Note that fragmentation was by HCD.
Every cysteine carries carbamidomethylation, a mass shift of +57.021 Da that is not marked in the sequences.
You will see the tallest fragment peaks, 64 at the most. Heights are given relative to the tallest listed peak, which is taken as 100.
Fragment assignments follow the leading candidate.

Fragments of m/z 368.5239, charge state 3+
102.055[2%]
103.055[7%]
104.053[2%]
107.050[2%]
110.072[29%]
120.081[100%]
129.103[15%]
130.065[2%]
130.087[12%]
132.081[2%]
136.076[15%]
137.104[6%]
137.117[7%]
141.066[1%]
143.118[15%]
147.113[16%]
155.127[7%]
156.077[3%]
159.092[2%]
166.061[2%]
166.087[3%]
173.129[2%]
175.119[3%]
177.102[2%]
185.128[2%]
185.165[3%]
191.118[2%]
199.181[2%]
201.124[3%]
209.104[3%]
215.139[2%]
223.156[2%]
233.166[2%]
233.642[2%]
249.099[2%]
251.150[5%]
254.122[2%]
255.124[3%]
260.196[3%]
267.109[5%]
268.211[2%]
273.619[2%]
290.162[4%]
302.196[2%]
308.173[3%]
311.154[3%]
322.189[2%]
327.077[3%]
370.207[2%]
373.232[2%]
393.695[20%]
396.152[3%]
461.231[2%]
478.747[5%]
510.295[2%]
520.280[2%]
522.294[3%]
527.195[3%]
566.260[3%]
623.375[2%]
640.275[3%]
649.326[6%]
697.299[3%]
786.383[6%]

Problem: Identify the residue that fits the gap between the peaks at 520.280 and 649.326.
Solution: The observed gap, 129.046, agrees with the residue mass of glutamate (E), 129.043.

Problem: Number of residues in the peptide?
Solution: It contains 9 residues.

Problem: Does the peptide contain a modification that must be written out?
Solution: No reportable modification.

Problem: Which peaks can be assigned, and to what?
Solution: 147.113 y1 | 260.196 y2 | 520.280 y4 | 649.326 y5 | 786.383 y6 | 393.695 y6^2+ | 478.747 y8^2+ | 129.103 y1-18 | 130.087 y1-17 | 177.102 a2 | 223.156 int. IH-28 | 249.099 int. HE-18 | 251.150 int. IH | 267.109 int. HE | 308.173 int. GIH | 396.152 int. HEE | 527.195 int. HEEM | 102.055 imm. E | 104.053 imm. M | 110.072 imm. H | 120.081 imm. F

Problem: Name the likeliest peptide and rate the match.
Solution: {"FGIHEEMLK": "very strong"}